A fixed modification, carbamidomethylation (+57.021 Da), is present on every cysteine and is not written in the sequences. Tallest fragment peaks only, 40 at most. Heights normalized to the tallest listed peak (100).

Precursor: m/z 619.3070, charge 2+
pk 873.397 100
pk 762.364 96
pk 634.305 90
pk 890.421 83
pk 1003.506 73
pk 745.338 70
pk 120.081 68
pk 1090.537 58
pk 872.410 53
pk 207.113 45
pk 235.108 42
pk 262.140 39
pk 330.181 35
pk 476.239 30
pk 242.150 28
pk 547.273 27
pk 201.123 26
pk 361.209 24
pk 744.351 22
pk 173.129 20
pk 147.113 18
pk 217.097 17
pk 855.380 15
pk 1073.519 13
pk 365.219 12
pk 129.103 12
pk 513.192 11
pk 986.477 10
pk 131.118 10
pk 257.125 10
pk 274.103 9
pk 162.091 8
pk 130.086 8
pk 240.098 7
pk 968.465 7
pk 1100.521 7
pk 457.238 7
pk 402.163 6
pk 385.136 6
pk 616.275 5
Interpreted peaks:
ion	m/z
immonium F	120.081
y1-H2O	129.103
y1-NH3	130.086
y1	147.113
int(SL-CO)	173.129
int(SL)	201.123
a2	207.113
b2-H2O	217.097
b2	235.108
int(LQ)	242.150
int(QQ)	257.125
y2	262.140
int(SAD)	274.103
b3-H2O	330.181
y3	361.209
int(QSAD)	402.163
int(SLQQ)	457.238
y4	476.239
y5	547.273
y6	634.305
y7-H2O	744.351
y8-H2O	872.410
y8-NH3	873.397
y8	890.421
y9-NH3	986.477
y9	1003.506
y10-NH3	1073.519
y10	1090.537
Peptide: FSLQQSADVDK (confidence 99%)
Formula: C53H84N14O20
Monoisotopic mass: 1236.5986 Da
Precursor error: +0.7 ppm
Share of listed intensity explained: 79%
Backbone bonds with an ion: 9 of 10
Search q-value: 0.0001
From protein: COP9 signalosome complex subunit 3 (LOC113508347, A0A7E5X1S3)
Species: Trichoplusia ni
Neutral mass: 1236.599 Da

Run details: The study's record names Spodoptera frugiperda and Trichoplusia ni. Sample details: strain: High Five; material: cells; extract: tryptic peptides, high pH reversed-phase prefractionated; method: MaxQuant Andromeda peak list, HCD FTMS. For digestion, trypsin was used. Fragment peaks have been charge-reduced to 1+ wherever their charge could be determined.